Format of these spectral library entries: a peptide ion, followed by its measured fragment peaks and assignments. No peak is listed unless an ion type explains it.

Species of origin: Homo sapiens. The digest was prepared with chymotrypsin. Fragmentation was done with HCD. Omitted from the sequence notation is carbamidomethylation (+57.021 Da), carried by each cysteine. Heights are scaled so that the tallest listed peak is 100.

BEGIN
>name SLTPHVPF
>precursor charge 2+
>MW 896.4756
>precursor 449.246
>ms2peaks
MZ 110.0716 ab 3 id immonium H
MZ 120.0812 ab 20 id immonium F
MZ 166.0867 ab 2 id y1
MZ 173.1289 ab 100 id a2
MZ 201.1238 ab 28 id b2
MZ 207.1245 ab 2 id internal PH-CO
MZ 209.1402 ab 14 id internal HV-CO
MZ 215.1396 ab 2 id internal LT
MZ 235.1196 ab 36 id internal PH
MZ 237.1352 ab 34 id internal HV
MZ 263.1396 ab 43 id y2
MZ 302.1719 ab 4 id b3
MZ 312.1927 ab 3 id internal LTP
MZ 318.1570 ab 7 id internal TPH-H2O
MZ 318.1820 ab 6 id b6++
MZ 334.1883 ab 18 id internal PHV
MZ 336.1675 ab 14 id internal TPH
MZ 362.2084 ab 4 id y3
MZ 435.2362 ab 28 id internal TPHV
MZ 499.2676 ab 5 id y4
MZ 518.2736 ab 7 id b5-H2O
MZ 536.2841 ab 3 id b5
MZ 596.3204 ab 6 id y5
MZ 617.3418 ab 9 id b6-H2O
MZ 697.3680 ab 5 id y6
END
Confidence: 99%

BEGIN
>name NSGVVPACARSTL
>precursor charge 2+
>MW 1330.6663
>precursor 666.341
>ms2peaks
MZ 174.0877 ab 3 id a2
MZ 184.0721 ab 1 id b2-H2O
MZ 202.0827 ab 13 id b2
MZ 241.0938 ab 2 id b3-H2O
MZ 244.1298 ab 3 id internal SGV
MZ 259.1044 ab 21 id b3
MZ 330.1783 ab 11 id a4
MZ 340.1627 ab 3 id b4-H2O
MZ 341.1467 ab 5 id b4-NH3
MZ 343.1987 ab 2 id internal SGVV
MZ 358.1732 ab 28 id b4
MZ 429.2470 ab 2 id a5
MZ 438.2254 ab 8 id y8++
MZ 440.2153 ab 3 id b5-NH3
MZ 457.2421 ab 6 id b5
MZ 487.7598 ab 3 id y9++
MZ 547.3215 ab 1 id y5
MZ 707.3522 ab 2 id y6
MZ 778.3897 ab 3 id y7
MZ 858.4177 ab 2 id y8-NH3
MZ 875.4426 ab 100 id y8
MZ 974.5111 ab 31 id y9
MZ 1073.5797 ab 3 id y10
MZ 1130.6012 ab 6 id y11
END
Confidence: 99%